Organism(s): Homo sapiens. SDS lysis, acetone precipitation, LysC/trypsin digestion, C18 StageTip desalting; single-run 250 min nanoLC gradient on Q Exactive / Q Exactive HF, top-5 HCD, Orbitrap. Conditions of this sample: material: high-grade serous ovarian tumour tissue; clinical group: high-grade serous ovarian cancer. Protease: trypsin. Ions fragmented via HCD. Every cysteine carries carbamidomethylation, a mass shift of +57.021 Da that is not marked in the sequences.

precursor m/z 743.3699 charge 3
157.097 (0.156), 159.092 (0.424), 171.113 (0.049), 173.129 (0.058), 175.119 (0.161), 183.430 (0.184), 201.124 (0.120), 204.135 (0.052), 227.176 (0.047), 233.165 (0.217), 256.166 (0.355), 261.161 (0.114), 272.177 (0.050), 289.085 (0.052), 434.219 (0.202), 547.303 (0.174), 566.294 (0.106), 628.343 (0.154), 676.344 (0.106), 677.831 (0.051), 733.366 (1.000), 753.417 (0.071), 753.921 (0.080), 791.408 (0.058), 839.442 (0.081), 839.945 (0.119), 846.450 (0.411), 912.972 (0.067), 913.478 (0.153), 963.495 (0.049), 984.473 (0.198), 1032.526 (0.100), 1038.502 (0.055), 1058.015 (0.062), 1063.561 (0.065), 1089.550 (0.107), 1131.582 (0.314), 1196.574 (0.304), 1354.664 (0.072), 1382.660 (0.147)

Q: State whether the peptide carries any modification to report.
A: No, nothing to report.

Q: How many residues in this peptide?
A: 19 residues in total.

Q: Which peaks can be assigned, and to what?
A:
175.119	y1
434.219	y4
547.303	y5
676.344	y6
733.366	y7
846.450	y8
1032.526	y9
1089.550	y10
984.473	y17²⁺
1058.015	y18²⁺
261.161	b2
1038.502	b8
1196.574	b10
1382.660	b11
233.165	a2
1354.664	a11
171.113	int(IG)
159.092	imm(W)

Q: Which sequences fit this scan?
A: IFTYRDQNTGWIGELGAMR 99%

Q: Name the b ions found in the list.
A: b2, b8, b10 and b11.

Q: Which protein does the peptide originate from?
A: L-amino-acid oxidase (IL4I1, Q96RQ9), residues 98 to 116.